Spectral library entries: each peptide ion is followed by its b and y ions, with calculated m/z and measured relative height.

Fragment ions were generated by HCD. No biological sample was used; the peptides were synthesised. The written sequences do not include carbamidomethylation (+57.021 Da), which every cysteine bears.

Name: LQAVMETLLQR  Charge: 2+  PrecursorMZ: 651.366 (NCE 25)
175.119[7] "y1+"
242.150[78] "b2+"
303.178[8] "y2+"
313.187[52] "b3+"
412.255[21] "b4+"
416.262[9] "y3+"
445.742[2] "y7++"
529.346[7] "y4+"
530.795[2] "y9++"
543.296[4] "b5+"
594.824[8] "y10++"
630.393[17] "y5+"
672.339[3] "b6+"
759.436[29] "y6+"
773.386[2] "b7+"
886.470[2] "b8+"
890.476[75] "y7+"
989.545[36] "y8+"
1060.582[100] "y9+"

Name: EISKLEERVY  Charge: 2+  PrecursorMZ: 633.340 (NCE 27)
182.081[13] "y1+"
243.134[15] "b2+"
330.166[14] "b3+"
437.251[8] "y3+"
458.261[7] "b4+"
468.761[22] "y7++"
493.269[7] "b8++"
512.277[100] "y8++"
542.803[26] "b9++"
566.293[29] "y4+"
568.819[15] "y9++"
571.345[12] "b5+"
695.336[66] "y5+"
700.388[7] "b6+"
808.420[91] "y6+"
936.515[23] "y7+"
1023.547[67] "y8+"
1084.600[5] "b9+"

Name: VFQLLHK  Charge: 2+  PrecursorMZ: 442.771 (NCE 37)
147.113[25] "y1+"
247.144[11] "b2+"
284.172[100] "y2+"
375.203[9] "b3+"
393.237[2] "y6++"
397.256[31] "y3+"
510.340[27] "y4+"
638.398[20] "y5+"
785.467[24] "y6+"

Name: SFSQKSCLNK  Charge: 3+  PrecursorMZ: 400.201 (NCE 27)
147.113[8] "y1+"
235.108[16] "b2+"
261.156[9] "y2+"
374.240[3] "y3+"
375.202[9] "y6++"
439.232[4] "y7++"
482.748[100] "y8++"
534.270[5] "y4+"
556.282[11] "y9++"
621.302[25] "y5+"
749.397[26] "y6+"

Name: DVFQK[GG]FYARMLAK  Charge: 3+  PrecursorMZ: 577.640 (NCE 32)
147.113[14] "y1+"
215.103[27] "b2+"
218.150[13] "y2+"
331.234[3] "y3+"
345.210[2] "y6++"
362.171[3] "b3+"
426.742[4] "y7++"
462.274[3] "y4+"
500.276[11] "y8++"
618.376[4] "y5+"
621.345[36] "y9++"
685.374[29] "y10++"
689.413[8] "y6+"
758.908[100] "y11++"
852.476[12] "y7+"
999.544[18] "y8+"
1241.682[8] "y9+"

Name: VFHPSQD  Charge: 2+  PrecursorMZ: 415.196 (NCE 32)
134.045[49] "y1+"
247.144[3] "b2+"
262.103[6] "y2+"
284.648[2] "b5++"
349.135[5] "y3+"
384.203[100] "b3+"
446.188[25] "y4+"
481.256[3] "b4+"
568.288[13] "b5+"
583.247[3] "y5+"
730.315[5] "y6+"